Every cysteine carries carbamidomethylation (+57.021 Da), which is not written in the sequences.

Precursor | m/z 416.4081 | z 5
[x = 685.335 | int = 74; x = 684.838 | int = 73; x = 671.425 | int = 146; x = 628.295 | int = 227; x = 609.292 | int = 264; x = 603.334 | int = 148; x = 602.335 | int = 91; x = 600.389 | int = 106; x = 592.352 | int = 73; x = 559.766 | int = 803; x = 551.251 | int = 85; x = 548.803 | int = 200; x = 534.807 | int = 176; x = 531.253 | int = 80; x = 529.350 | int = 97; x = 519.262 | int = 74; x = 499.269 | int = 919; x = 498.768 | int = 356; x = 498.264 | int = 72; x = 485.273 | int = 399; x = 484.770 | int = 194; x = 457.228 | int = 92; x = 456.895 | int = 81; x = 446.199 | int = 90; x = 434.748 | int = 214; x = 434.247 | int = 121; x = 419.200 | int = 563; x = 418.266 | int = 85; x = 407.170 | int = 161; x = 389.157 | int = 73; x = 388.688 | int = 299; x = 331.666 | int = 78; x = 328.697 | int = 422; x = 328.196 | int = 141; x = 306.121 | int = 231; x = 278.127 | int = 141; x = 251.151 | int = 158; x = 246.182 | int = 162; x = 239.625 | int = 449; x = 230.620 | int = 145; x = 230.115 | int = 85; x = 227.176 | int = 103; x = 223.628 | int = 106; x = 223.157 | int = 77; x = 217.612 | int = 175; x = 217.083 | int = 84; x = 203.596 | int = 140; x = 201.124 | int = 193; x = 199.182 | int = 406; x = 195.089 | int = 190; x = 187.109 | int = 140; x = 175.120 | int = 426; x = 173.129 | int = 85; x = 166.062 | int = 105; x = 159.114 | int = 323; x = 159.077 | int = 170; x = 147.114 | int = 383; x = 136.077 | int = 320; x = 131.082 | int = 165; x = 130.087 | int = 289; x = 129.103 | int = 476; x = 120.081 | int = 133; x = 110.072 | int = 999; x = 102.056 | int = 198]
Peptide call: EGHTVSVLHGGLDNTDRDR
ID confidence: high
Molecular formula: C84H136N30O32; Precursor error: +5.0 ppm; Bonds covered: 9 of 18; Source protein: ATP-dependent RNA helicase DBP5 (DBP5, Q5AJD0); Location: 411-429; Precursor neutral mass: 2077.004 Da
What each peak is: 175.120 y1 | 223.628 y3++ | 331.666 y5++ | 388.688 y6++ | 446.199 y7++ | 531.253 y9++ | 559.766 y10++ | 628.295 y11++ | 419.200 y11+++ | 684.838 y12++ | 456.895 y12+++ | 551.251 y10-NH3++ | 306.121 b3-H2O | 407.170 b4-H2O | 102.056 a1 | 159.077 a2 | 110.072 Imm-H | 457.228 y12+++ M+1 | 685.335 y12++ M+1

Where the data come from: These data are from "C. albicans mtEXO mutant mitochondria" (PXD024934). Taxonomy: Candida albicans. Protease: trypsin. Instrument used: LTQ Orbitrap Elite. Fragmentation used: HCD.